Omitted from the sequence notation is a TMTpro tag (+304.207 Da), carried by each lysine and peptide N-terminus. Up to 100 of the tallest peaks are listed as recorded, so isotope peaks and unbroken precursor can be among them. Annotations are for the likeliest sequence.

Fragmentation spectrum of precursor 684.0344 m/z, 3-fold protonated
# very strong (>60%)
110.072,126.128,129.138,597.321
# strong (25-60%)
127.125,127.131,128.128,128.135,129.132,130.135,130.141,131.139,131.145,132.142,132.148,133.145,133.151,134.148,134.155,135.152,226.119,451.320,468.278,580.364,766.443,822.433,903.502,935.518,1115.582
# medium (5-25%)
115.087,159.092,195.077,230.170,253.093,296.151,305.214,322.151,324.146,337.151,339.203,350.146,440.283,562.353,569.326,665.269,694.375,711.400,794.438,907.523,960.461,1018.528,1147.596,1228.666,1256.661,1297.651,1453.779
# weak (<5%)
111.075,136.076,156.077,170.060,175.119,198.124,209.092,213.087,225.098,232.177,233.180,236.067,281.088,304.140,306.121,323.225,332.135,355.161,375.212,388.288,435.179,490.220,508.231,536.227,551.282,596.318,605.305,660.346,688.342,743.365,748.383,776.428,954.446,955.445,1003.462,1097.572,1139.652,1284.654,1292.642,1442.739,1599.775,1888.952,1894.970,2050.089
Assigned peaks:
y1: 451.32
y2: 580.36
y3: 766.44
y4: 903.50
y5: 1018.53
y6: 1115.58
y7: 1228.67
y9: 1453.78
b1: 468.28
b2: 597.32
b3: 694.38
b4: 822.43
b5: 935.52
b7: 1147.60
b8: 1284.65
b10: 1599.78
y2-H2O: 562.35
y3-NH3²⁺: 375.21
y6-H2O: 1097.57
a1: 440.28
a2: 569.33
a4: 794.44
a5: 907.52
a8: 1256.66
p: 2050.09
PQ-CO internal: 198.12
PD internal: 213.09
DH-CO internal: 225.10
PQ internal: 226.12
DH internal: 253.09
HW-CO internal: 296.15
HW internal: 324.15
EPQ-H2O internal: 337.15
PQL internal: 339.20
PDH internal: 350.15
EPQ internal: 355.16
PDHW internal: 536.23
PQLPD internal: 551.28
PDHWE internal: 665.27
PQLPDH internal: 688.34
imm H: 110.07
imm Y: 136.08
imm W: 159.09
whole tag: 305.21
reporter ion: 126.13
reporter ion: 127.13
reporter ion: 127.13
reporter ion: 128.13
reporter ion: 128.14
reporter ion: 129.13
reporter ion: 129.14
reporter ion: 130.14
reporter ion: 130.14
reporter ion: 131.14
reporter ion: 131.15
reporter ion: 132.14
reporter ion: 132.15
reporter ion: 133.15
reporter ion: 133.15
reporter ion: 134.15
reporter ion: 134.16
reporter ion: 135.15
imm H 13C: 111.08
Match: YEPQLPDHWEK [99%]
Mods: only the fixed ones
Molecular formula: C83[13C]14H142N18[15N]4O26
Calculated mass: 2049.0817 Da
Mass error: -0.1 ppm
Explained intensity: 91%
Bonds covered: 10 of 10
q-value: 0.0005
Protein: Laminin subunit beta-1 (LAMB1, P07942)
Precursor neutral mass: 2049.081 Da
Residues whose order the peaks leave open: none

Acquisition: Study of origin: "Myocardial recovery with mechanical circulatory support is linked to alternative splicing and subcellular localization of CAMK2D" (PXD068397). Source organism: Homo sapiens. Proteins were cut into peptides with trypsin. Instrument of acquisition: Q Exactive HF-X. Fragment peaks have been charge-reduced to 1+ wherever their charge could be determined.